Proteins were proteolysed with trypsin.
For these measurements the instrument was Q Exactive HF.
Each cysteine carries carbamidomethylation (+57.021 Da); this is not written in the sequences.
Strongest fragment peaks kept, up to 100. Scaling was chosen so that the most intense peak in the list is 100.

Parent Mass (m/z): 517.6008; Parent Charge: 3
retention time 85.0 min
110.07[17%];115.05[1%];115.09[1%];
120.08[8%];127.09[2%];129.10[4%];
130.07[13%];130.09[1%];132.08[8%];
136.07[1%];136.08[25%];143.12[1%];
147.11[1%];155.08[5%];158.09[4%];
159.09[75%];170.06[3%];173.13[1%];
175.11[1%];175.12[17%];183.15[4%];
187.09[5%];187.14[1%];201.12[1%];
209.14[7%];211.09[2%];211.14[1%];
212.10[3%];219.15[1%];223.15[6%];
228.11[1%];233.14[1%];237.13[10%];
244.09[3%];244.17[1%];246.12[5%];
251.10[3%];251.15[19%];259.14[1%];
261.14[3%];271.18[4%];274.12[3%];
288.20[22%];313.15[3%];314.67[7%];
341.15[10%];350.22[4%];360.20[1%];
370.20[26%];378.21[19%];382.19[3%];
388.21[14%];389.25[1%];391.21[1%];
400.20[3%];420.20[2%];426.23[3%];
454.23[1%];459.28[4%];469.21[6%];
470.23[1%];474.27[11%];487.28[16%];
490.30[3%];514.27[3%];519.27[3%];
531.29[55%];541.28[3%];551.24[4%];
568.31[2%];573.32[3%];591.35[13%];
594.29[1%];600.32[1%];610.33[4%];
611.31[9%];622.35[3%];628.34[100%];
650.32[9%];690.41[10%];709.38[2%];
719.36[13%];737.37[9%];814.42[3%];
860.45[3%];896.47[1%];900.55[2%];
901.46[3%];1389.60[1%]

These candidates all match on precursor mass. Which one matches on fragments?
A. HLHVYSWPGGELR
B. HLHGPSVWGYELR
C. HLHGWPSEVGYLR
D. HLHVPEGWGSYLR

Answer: A
Matching b and y ions: 12 for A, 4 for B, 4 for C and 6 for D.

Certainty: 99%
Peak assignments:
imm H 110.07
int GG 115.05
int PG-CO 127.09
imm Y 136.08
int PG 155.08
y1-NH3 158.09
imm W 159.09
y1 175.12
int HV-CO 209.14
int PGG 212.10
a2 223.15
b2-H2O 233.14
int HV 237.13
int GGE 244.09
int SW-CO 246.12
int YS 251.10
b2 251.15
y2-NH3 271.18
int SW 274.12
y2 288.20
y6 2+ 314.67
int PGGE 341.15
int LHV 350.22
b3-H2O 370.20
b3 388.21
int HVY 400.20
int PGGEL 454.23
a4 459.28
y4 474.27
b4 487.28
y5 531.29
y6-H2O 610.33
y6-NH3 611.31
y6 628.34
a6 709.38
b6-H2O 719.36
b6 737.37
y7 814.42
y8 901.46